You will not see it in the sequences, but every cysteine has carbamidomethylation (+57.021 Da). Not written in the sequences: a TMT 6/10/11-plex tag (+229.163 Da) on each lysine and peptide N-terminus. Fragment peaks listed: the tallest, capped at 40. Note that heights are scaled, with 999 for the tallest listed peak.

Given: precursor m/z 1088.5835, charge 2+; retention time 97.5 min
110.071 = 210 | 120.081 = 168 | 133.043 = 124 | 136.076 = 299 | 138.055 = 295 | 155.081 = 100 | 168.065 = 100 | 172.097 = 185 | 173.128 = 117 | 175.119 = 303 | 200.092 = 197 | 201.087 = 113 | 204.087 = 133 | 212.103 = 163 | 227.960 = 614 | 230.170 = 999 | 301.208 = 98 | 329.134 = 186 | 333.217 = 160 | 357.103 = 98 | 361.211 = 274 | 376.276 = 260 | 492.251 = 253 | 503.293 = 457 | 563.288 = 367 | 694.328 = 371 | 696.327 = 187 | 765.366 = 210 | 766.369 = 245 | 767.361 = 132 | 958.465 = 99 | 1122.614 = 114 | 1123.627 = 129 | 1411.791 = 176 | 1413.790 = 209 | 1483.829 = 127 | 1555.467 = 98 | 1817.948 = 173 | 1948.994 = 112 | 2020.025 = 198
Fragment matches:
175.119 y1
503.293 y5
1411.791 y14
361.211 b1
492.251 b2
563.288 b3
694.328 b4
765.366 b5
333.217 a1
230.170 tag ion
Leading candidate: MMAMAPNLTVLVGDTVGAR, 90%
Elemental formula: C90[13C]4H163N24[15N]O27S3; Precursor mass error: +4.9 ppm; Cleavages seen: 7 of 18

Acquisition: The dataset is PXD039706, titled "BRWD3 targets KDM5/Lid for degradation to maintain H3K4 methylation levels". In terms of species, the sample is from Drosophila melanogaster. The sample: material: embryos; time: 18-24 h after egg laying; extract: anti-HA immunoprecipitation; mixed conditions: BRWD3-HA IP and Oregon-R control IP, 3 replicates each. Proteins were cut into peptides with trypsin. Fragmentation was carried out by HCD, with Orbitrap Fusion as the instrument.